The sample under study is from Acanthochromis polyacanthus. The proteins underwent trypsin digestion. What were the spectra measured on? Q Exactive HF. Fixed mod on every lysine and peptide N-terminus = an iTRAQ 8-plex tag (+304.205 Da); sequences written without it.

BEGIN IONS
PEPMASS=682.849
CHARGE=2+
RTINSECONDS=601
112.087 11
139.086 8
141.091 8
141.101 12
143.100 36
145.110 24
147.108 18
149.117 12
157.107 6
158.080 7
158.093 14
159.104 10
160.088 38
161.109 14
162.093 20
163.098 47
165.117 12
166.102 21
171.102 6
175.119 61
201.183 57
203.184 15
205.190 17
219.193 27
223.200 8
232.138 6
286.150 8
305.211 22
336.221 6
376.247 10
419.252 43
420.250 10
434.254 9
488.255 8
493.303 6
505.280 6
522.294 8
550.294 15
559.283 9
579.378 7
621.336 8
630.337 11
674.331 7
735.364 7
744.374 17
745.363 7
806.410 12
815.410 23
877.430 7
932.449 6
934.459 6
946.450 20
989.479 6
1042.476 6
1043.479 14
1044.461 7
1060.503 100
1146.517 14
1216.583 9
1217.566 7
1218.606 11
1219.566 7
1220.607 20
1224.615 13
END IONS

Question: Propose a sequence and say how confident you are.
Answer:
1) NMANAAGQAGR 0.90

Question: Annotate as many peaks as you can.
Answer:
y1: 175.119
y2: 232.138
y5: 488.255
y7: 630.337
y8: 744.374
y9: 815.410
y10: 946.450
b1: 419.252
b2: 550.294
b3: 621.336
b4: 735.364
b5: 806.410
b7: 934.459
y1-H2O: 157.107
y1-NH3: 158.093
y3-NH3: 286.150
a2: 522.294
prec-NH3^2+: 674.331
imm. R-NH3: 112.087
intact tag: 305.211

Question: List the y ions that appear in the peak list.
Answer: y1, y2, y5, y7, y8, y9 and y10.

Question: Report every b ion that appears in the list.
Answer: b1, b2, b3, b4, b5 and b7.

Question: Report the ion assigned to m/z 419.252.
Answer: m/z 419.252 corresponds to b1, i.e. the first residue (N), charge 1+.